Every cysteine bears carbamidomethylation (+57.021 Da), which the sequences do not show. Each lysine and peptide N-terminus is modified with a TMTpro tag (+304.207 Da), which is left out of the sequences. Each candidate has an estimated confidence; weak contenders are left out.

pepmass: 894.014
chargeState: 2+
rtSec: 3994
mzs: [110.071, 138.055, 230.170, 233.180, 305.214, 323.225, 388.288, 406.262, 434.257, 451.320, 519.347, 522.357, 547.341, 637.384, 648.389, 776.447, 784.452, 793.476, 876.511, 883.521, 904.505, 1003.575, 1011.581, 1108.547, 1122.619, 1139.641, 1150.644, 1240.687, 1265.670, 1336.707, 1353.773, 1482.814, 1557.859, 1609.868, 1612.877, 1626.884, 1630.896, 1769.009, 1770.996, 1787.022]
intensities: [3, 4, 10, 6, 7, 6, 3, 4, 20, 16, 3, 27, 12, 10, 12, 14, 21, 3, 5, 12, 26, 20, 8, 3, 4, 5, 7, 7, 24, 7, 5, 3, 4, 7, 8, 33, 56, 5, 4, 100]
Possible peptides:
- ELTQQVFDAK: firm
PTMs: only the fixed ones
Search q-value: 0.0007
Stretches of unproven order: none
Interpreted peaks: {"305.214": "tag ion", "406.262": "a1", "434.257": "b1", "451.320": "y1", "519.347": "a2", "522.357": "y2", "547.341": "b2", "637.384": "y3", "648.389": "b3", "776.447": "b4", "784.452": "y4", "876.511": "a5", "883.521": "y5", "904.505": "b5", "1003.575": "b6", "1011.581": "y6", "1122.619": "y7-NH3", "1139.641": "y7", "1150.644": "b7", "1240.687": "y8", "1265.670": "b8", "1336.707": "b9", "1353.773": "y9", "1787.022": "precursor"}

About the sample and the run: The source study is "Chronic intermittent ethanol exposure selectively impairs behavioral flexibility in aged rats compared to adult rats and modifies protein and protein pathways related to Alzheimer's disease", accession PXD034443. Source species: Rattus norvegicus. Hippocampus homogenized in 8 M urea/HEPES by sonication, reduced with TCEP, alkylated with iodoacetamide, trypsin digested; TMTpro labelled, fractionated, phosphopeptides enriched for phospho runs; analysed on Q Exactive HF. The sample: material: hippocampus; time: aged (70 weeks old at start); tmt mix: ethanol gavage and water gavage rats; fraction: 2. Enzyme: trypsin. Instrument for these spectra: Q Exactive HF.